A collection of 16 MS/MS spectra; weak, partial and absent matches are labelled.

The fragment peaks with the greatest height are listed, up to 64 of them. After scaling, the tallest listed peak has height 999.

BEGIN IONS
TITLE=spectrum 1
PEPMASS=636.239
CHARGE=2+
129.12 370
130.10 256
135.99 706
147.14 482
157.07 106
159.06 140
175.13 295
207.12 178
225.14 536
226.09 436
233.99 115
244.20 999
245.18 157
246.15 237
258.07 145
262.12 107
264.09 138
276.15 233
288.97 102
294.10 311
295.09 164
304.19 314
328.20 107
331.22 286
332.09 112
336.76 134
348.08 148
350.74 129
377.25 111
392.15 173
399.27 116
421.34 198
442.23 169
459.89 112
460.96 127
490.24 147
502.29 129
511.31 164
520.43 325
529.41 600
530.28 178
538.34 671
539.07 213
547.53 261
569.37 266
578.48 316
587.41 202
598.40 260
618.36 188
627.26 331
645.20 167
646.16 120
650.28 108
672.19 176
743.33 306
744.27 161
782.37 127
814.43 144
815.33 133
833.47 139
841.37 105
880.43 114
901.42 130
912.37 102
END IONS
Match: HSS[+79.9663]PSS[+79.9663]PTSPK
Chance of being right: 75%
Competing matches: HSS[+79.9663]PS[+79.9663]SPTSPK (15%); HS[+79.9663]SPSS[+79.9663]PTSPK (5%)
The fragments leave the site open.
Annotated peaks (first sequence):
147.14 → y1+
244.20 → y2+
331.22 → y3+
529.41 → y5+
880.43 → y8+
225.14 → b2+
392.15 → b3+
743.33 → b6+
129.12 → y1-H2O+
511.31 → y5-H2O+
598.40 → y6-H3PO4+
782.37 → y8-H3PO4+
207.12 → b2-H2O+
294.10 → b3-H3PO4+
645.20 → b6-H3PO4+
587.41 → parent-H3PO4++
627.26 → parent-H2O++
530.28 → y5+ M+1
744.27 → b6+ M+1

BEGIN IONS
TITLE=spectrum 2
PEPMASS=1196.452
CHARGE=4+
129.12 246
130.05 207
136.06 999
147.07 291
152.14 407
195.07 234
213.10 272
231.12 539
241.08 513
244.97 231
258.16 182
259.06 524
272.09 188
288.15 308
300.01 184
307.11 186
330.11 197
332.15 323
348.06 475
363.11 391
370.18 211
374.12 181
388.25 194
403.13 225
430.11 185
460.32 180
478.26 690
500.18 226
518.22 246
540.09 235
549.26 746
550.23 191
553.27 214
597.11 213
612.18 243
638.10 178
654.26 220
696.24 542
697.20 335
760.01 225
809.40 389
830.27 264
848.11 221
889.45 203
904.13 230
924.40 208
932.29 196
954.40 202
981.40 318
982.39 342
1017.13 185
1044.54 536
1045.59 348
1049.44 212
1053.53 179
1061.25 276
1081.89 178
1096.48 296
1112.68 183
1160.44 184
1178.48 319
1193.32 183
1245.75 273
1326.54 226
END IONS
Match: unknown

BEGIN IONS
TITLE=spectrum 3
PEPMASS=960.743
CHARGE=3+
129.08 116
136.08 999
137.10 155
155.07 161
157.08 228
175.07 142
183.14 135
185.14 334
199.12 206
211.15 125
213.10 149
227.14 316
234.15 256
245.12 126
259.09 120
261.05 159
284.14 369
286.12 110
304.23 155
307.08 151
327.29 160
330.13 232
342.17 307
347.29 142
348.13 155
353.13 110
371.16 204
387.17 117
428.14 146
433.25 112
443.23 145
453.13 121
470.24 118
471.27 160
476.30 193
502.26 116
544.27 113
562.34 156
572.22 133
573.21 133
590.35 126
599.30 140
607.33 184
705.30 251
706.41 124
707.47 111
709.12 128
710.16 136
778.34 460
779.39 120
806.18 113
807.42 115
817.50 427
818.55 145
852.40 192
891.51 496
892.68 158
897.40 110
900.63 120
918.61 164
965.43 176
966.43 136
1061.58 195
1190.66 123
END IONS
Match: no reliable match

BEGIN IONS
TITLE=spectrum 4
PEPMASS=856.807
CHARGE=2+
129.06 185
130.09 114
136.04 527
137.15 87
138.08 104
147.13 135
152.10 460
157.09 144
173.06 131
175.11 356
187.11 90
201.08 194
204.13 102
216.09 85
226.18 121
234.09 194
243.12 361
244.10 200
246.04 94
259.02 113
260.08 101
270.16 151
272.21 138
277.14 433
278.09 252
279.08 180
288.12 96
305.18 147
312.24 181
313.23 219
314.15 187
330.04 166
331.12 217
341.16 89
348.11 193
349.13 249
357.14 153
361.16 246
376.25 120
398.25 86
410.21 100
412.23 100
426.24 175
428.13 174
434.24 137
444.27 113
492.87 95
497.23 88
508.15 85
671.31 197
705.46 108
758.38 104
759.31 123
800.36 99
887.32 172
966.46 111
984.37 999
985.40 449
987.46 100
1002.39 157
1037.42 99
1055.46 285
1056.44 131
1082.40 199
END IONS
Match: no confident match

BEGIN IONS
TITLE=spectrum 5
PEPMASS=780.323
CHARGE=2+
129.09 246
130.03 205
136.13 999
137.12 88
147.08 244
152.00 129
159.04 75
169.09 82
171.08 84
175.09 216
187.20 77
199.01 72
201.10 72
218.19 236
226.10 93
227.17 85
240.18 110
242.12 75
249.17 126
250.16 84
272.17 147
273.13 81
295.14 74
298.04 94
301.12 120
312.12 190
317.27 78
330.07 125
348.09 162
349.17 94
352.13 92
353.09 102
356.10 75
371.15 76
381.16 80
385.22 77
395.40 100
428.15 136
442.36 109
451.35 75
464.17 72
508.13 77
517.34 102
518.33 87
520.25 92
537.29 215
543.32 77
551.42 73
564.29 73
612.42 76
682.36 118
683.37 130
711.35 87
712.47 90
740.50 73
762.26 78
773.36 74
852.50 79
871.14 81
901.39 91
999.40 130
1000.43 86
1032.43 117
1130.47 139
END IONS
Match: DRS[+79.9663]DSDDQMLVAK
Chance of being right: 85%
Competing matches: DRSDS[+79.9663]DDQMLVAK (15%)
The fragments leave the site open.
Explained intensity: 25%
Annotated peaks (first sequence):
147.08 → y1+
218.19 → y2+
317.27 → y3+
272.17 → b2+
871.14 → b7+
999.40 → b8+
1130.47 → b9+
129.09 → y1-H2O+
201.10 → y2-NH3+
537.29 → b4-NH3+
773.36 → b7-H3PO4+
901.39 → b8-H3PO4+
1032.43 → b9-H3PO4+
1000.43 → b8+ M+1

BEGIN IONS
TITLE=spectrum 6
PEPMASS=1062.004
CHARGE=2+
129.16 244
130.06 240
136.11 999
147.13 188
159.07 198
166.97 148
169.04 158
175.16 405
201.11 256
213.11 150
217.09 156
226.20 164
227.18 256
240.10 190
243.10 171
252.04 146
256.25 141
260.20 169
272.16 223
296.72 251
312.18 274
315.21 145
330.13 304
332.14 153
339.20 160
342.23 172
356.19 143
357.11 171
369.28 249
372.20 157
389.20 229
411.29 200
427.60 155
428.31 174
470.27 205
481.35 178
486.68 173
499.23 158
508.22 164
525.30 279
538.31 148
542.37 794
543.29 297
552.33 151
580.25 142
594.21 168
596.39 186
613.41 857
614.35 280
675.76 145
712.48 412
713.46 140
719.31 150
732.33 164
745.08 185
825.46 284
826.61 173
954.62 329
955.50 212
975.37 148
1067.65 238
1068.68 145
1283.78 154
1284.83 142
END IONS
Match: SALNSES[+79.9663]ASELELVAPAQAR
Chance of being right: 60%
Competing matches: SALNS[+79.9663]ESASELELVAPAQAR (30%); SALNSESAS[+79.9663]ELELVAPAQAR (10%)
The fragments leave the site open.
Annotated peaks (first sequence):
175.16 → y1+
542.37 → y5+
613.41 → y6+
712.48 → y7+
825.46 → y8+
954.62 → y9+
1067.65 → y10+
1283.78 → y12+
159.07 → b2+
272.16 → b3+
356.19 → y3-H2O+
596.39 → y6-NH3+
369.28 → b4-NH3+
525.30 → y5-NH3+ or y10-H2O++
543.29 → y5+ M+1
614.35 → y6+ M+1
713.46 → y7+ M+1
826.61 → y8+ M+1
955.50 → y9+ M+1
1068.68 → y10+ M+1
1284.83 → y12+ M+1

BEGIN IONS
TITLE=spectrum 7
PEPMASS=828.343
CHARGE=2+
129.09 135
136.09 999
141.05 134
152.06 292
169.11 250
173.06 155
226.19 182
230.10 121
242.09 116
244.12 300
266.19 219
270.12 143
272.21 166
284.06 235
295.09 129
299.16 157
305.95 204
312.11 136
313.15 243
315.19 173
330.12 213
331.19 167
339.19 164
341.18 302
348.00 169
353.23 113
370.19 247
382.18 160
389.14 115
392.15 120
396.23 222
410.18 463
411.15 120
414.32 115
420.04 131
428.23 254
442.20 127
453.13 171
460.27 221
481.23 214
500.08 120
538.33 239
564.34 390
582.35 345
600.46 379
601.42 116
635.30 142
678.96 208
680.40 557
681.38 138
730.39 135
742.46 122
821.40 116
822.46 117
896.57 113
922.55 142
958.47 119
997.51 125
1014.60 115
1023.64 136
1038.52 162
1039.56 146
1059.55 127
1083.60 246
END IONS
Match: unknown

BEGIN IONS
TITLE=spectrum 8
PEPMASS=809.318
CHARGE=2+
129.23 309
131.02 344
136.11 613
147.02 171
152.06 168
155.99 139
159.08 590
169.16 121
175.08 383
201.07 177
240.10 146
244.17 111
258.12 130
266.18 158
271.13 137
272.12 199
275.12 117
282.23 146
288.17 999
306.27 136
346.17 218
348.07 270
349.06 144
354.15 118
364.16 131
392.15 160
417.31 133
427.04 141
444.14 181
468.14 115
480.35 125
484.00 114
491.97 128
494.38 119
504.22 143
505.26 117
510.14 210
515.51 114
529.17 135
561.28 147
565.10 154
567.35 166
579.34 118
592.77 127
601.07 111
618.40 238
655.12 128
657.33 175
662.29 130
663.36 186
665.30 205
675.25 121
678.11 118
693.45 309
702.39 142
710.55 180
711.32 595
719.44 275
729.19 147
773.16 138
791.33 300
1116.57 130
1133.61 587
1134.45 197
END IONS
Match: SAEVDS[+79.9663]DDTGGSAAQK
Chance of being right: 95%
Competing matches: -
Explained intensity: 37%
Annotated peaks:
147.02 → y1+
275.12 → y2+
346.17 → y3+
417.31 → y4+
504.22 → y5+
561.28 → y6+
618.40 → y7+
719.44 → y8+
1116.57 → y11+
159.08 → b2+
288.17 → b3+
129.23 → y1-H2O+
258.12 → y2-NH3+
702.39 → y8-NH3+
1133.61 → y12-H3PO4+
131.02 → a2+
1134.45 → y12-H3PO4+ M+1

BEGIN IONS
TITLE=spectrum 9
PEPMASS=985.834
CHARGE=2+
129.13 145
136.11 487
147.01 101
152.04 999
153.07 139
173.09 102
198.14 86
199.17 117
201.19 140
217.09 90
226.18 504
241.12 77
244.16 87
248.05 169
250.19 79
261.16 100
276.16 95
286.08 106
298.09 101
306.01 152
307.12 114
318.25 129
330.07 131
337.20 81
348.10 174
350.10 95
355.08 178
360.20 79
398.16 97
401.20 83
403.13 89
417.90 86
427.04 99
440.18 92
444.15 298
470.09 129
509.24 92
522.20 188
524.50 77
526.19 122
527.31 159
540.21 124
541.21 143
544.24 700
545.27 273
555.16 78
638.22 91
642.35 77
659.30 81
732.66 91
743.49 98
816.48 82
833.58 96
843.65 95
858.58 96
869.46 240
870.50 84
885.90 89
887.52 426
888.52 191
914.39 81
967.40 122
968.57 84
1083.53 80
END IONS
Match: no confident match

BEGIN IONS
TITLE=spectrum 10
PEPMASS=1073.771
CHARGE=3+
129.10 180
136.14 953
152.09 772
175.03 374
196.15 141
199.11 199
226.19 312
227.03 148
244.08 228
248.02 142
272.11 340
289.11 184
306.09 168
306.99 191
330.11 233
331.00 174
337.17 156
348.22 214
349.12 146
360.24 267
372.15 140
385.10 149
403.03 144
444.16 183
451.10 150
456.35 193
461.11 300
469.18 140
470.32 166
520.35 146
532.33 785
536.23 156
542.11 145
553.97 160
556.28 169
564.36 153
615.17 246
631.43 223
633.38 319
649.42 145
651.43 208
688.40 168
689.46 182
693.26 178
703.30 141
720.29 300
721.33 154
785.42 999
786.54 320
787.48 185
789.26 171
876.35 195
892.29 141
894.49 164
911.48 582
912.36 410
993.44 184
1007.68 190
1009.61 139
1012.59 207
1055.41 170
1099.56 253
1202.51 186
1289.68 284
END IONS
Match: SSSPSEHLS[+79.9663]PQQDGVDTSCSTGS[+79.9663]PGVATANR
Chance of being right: 30%
Competing matches: SSS[+79.9663]PSEHLSPQQDGVDTSCSTGS[+79.9663]PGVATANR (25%); SSSPSEHLSPQQDGVDTS[+79.9663]CSTGS[+79.9663]PGVATANR (10%); SSSPSEHLSPQQDGVDT[+79.9663]SCSTGS[+79.9663]PGVATANR (10%); none of these (25%)
The fragments leave the site open.
Annotated peaks (first sequence):
289.11 → y2+
360.24 → y3+
461.11 → y4+
532.33 → y5+
631.43 → y6+
688.40 → y7+
785.42 → y8+
1009.61 → y10+
1055.41 → b20++
272.11 → y2-NH3+
444.16 → y4-NH3+
456.35 → y10-H3PO4++
1099.56 → y12-H3PO4+
1202.51 → y13-H3PO4+
1289.68 → y14-H3PO4+
244.08 → b3-H2O+
894.49 → b9-H3PO4+
175.03 → y1+ or b2+
911.48 → y10-H3PO4+ or b18-H3PO4++
786.54 → y8+ M+1

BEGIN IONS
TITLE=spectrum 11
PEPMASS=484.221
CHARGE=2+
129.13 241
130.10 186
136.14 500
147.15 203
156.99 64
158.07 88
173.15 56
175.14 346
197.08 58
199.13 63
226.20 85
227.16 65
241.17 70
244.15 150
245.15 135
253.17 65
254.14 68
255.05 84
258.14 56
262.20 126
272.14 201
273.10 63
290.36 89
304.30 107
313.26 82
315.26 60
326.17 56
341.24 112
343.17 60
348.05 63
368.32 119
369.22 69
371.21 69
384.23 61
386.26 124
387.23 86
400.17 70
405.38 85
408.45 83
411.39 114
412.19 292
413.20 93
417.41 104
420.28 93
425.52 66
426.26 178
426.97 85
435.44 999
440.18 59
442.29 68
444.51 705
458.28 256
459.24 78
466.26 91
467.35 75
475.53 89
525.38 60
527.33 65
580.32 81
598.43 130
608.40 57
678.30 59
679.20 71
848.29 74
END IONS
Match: RSPPST[+79.9663]SR
Chance of being right: 80%
Competing matches: RSPPS[+79.9663]TSR (15%)
The fragments leave the site open.
Annotated peaks (first sequence):
175.14 → y1+
262.20 → y2+
244.15 → b2+
341.24 → b3+
525.38 → b5+
158.07 → y1-NH3+
426.26 → y3-NH3+
226.20 → b2-H2O+
420.28 → b4-H2O+
608.40 → b6-H3PO4+
129.13 → a1+
313.26 → a3+
678.30 → a6+
435.44 → parent-H3PO4++
475.53 → parent-H2O++

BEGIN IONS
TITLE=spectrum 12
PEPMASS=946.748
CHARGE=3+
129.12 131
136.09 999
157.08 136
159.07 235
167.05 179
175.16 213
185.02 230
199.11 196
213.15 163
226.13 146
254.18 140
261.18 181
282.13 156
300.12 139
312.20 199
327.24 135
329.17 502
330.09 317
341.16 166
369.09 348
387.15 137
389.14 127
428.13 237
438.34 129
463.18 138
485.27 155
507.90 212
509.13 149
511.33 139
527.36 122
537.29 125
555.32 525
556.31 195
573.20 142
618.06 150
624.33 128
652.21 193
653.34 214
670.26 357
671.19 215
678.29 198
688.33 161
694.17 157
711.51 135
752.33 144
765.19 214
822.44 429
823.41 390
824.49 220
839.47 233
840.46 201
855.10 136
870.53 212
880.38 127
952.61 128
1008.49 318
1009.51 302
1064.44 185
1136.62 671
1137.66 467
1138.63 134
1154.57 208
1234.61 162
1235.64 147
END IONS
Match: DPPQQSGLGDSLES[+79.9663]IPSLSQS[+79.9663]PEPGR
Chance of being right: 70%
Competing matches: DPPQQSGLGDS[+79.9663]LESIPSLSQS[+79.9663]PEPGR (15%); DPPQQSGLGDSLES[+79.9663]IPSLS[+79.9663]QSPEPGR (10%)
The fragments leave the site open.
Annotated peaks (first sequence):
175.16 → y1+
329.17 → y3+
555.32 → y5+
1234.61 → y11+
618.06 → y11++
822.44 → y14++
1008.49 → y18++
213.15 → b2+
438.34 → b4+
653.34 → b6+
880.38 → b9+
312.20 → y3-NH3+
537.29 → y5-H2O+
624.33 → y6-H3PO4+
752.33 → y7-H3PO4+
839.47 → y8-H3PO4+
952.61 → y9-H3PO4+
1136.62 → y11-H3PO4+
282.13 → a3+
556.31 → y5+ M+1
1137.66 → y11-H3PO4+ M+1
1235.64 → y11+ M+1

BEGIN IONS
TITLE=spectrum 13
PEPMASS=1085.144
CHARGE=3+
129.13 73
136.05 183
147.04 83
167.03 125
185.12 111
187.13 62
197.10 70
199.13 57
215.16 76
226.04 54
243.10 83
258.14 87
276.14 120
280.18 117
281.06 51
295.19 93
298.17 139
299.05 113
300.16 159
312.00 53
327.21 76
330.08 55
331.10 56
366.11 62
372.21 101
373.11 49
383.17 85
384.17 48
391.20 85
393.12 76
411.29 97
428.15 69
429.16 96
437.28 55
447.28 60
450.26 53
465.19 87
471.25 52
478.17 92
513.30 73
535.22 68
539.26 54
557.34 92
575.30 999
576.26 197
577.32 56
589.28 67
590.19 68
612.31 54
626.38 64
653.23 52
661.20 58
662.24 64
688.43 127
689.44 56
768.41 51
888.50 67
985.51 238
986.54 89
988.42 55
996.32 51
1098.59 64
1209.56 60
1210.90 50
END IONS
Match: not identified

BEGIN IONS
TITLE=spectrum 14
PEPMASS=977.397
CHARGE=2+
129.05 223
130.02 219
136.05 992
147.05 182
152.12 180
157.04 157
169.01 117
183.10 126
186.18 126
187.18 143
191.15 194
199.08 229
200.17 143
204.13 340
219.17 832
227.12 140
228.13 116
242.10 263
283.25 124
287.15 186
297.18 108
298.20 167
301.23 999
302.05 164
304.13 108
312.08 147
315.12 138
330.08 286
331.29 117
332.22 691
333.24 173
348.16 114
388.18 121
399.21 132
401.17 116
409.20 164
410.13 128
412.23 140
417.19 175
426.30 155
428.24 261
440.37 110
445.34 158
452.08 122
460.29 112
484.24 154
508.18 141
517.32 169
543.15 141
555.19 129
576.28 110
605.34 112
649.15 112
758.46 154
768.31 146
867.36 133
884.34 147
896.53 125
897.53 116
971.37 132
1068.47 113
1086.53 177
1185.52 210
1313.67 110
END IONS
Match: FALLQVDS[+79.9663]GSGS[+79.9663]DSEPGK
Chance of being right: 50%
Competing matches: FALLQVDSGS[+79.9663]GS[+79.9663]DSEPGK (25%); FALLQVDS[+79.9663]GS[+79.9663]GSDSEPGK (15%); FALLQVDS[+79.9663]GSGSDS[+79.9663]EPGK (5%)
The fragments leave the site open.
Annotated peaks (first sequence):
147.05 → y1+
204.13 → y2+
301.23 → y3+
517.32 → y5+
219.17 → b2+
332.22 → b3+
445.34 → b4+
129.05 → y1-H2O+
186.18 → y2-H2O+
187.18 → y2-NH3+
283.25 → y3-H2O+
412.23 → y4-H2O+
758.46 → y8-H3PO4+
191.15 → a2+

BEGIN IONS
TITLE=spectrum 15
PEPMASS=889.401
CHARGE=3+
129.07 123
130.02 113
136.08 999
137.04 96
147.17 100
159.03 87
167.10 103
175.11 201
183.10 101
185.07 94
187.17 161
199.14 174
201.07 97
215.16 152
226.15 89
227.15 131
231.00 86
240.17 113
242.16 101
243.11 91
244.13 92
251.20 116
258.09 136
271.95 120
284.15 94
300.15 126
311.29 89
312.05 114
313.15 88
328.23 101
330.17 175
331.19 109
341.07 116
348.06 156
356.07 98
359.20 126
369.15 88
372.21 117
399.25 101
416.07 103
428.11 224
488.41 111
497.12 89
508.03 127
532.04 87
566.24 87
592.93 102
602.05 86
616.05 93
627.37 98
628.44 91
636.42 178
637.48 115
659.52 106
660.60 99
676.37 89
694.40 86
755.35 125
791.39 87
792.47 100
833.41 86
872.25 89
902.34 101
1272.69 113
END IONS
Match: no reliable match

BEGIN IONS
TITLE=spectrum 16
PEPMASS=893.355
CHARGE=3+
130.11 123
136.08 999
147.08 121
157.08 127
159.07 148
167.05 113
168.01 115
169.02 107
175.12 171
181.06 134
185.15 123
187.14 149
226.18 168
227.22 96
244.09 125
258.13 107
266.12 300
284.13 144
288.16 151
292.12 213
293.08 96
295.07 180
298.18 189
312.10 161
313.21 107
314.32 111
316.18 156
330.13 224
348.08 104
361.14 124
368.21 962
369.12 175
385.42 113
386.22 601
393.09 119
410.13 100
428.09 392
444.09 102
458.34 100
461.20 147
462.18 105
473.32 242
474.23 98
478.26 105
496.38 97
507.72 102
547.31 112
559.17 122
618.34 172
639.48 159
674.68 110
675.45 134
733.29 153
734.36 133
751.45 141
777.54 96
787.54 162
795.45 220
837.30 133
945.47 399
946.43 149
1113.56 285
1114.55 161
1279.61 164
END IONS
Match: not identified

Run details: Derived from Mus musculus. These spectra were measured on Orbitrap Fusion Lumos. MS2 resolution: low (0.5 m/z tolerance).